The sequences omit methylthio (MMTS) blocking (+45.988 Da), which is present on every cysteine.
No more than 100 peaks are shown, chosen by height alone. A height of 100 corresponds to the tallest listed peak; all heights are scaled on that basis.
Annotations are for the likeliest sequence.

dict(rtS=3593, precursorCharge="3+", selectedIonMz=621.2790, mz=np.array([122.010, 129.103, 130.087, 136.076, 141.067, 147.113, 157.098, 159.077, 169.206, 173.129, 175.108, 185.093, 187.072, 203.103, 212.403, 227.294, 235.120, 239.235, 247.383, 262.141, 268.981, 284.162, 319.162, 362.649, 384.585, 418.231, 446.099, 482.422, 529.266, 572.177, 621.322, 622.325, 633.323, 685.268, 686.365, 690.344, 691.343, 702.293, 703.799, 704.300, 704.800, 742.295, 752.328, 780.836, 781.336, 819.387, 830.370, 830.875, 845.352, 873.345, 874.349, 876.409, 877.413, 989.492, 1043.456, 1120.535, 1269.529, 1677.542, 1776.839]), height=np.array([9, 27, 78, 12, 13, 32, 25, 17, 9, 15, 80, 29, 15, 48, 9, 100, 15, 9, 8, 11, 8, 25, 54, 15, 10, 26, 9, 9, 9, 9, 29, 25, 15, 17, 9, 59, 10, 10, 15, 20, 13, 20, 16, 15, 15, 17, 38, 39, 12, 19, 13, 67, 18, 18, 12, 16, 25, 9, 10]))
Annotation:
147.113 y1
262.141 y2
319.162 y3
418.231 y4
633.323 y6
690.344 y7
819.387 y8
876.409 y9
989.492 y10
1120.535 y11
1269.529 y12
703.799 y13 2+
752.328 y14 2+
780.836 y15 2+
830.370 y16 2+
203.103 b2
873.345 b8
1043.456 b10
129.103 y1-H2O
130.087 y1-NH3
529.266 y5-NH3
185.093 b2-H2O
284.162 b3-H2O
362.649 b7-H2O 2+
175.108 a2
845.352 a8
157.098 int VG
159.077 int GE-CO
187.072 int GE
235.120 int PH
685.268 int PHCMLG
691.343 y7 iso1
704.300 y13 2+ iso1
704.800 y13 2+ iso2
781.336 y15 2+ iso1
830.875 y16 2+ iso1
874.349 b8 iso1
877.413 y9 iso1
Peptide matches:
1) TTVGPHCMLGEGSQVGDK (confident)
Mods: only the fixed ones
Elemental formula: C75H124N22O27S3
Intensity explained: 75%
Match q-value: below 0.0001
Residues the ladder does not order: S13-Q14

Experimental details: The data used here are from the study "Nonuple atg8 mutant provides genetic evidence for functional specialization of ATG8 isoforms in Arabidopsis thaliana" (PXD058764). The analysed material came from Arabidopsis thaliana. Digested with trypsin. Measured on Orbitrap Exploris 480 (HCD).